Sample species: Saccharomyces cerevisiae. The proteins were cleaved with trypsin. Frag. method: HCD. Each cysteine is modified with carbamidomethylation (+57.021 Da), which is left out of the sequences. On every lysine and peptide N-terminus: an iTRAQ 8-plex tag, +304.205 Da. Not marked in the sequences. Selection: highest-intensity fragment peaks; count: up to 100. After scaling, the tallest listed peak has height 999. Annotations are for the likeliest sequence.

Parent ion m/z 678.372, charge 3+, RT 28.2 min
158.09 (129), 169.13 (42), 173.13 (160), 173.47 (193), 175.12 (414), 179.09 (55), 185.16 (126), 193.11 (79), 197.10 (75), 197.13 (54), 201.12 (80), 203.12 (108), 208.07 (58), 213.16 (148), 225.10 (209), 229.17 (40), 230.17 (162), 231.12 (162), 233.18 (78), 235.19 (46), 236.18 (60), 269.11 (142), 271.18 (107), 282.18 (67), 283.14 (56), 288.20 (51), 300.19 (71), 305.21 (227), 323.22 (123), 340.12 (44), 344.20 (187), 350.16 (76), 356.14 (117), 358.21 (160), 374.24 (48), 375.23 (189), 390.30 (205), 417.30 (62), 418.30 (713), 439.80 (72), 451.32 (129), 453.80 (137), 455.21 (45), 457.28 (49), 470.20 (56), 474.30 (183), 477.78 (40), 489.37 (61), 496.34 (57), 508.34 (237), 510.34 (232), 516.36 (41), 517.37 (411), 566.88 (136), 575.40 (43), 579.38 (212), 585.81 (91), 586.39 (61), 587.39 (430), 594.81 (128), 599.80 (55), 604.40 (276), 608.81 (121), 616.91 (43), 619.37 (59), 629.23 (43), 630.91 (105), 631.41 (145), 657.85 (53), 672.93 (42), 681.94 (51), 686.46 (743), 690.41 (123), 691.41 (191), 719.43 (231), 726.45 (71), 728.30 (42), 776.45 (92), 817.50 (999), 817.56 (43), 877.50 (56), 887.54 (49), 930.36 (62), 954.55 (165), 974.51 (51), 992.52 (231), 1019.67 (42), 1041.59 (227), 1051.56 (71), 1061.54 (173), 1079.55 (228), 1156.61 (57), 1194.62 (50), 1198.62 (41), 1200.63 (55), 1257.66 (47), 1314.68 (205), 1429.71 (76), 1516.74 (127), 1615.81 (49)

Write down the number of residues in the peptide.
The peptide has 16 residues.

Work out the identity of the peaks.
y1 at 175.12 | y2 at 288.20 | y3 at 375.23 | y4 at 474.30 | y5 at 587.39 | y6 at 686.46 | y7 at 817.50 | y8 at 954.55 | y8^2 at 477.78 | y9 at 1041.59 | y10 at 1156.61 | y11 at 1257.66 | y12 at 1314.68 | y12^2 at 657.85 | y13 at 1429.71 | y14 at 1516.74 | y15 at 1615.81 | b1 at 418.30 | b2 at 517.37 | b3 at 604.40 | b4 at 719.43 | b5 at 776.45 | b6 at 877.50 | b7 at 992.52 | b8 at 1079.55 | b9^2 at 608.81 | y1-NH3 at 158.09 | y2-NH3 at 271.18 | y3-NH3 at 358.21 | y4-NH3 at 457.28 | b3-H2O at 586.39 | b7-H2O at 974.51 | b8-H2O at 1061.54 | b9-H2O^2 at 599.80 | a1 at 390.30 | a2 at 489.37 | a8 at 1051.56 | int SL-CO at 173.13 | int VL-CO at 185.16 | int SH-CO at 197.10 | int SL at 201.12 | int MV-CO at 203.12 | int VL at 213.16 | int SH at 225.10 | int MV at 231.12 | int HM at 269.11 | int LVS-H2O at 282.18 | int LVS at 300.19 | int DSH at 340.12 | int MVL at 344.20 | int SHM at 356.14 | int SHMV at 455.21 | whole tag at 305.21

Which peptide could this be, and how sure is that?
LVSDGTDSHMVLVSLR - high

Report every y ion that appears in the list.
y1, y2, y3, y4, y5, y6, y7, y8, y9, y10, y11, y12, y13, y14 and y15.

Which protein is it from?
Serine hydroxymethyltransferase (SHM2, A7A0W4), residues 340 to 355.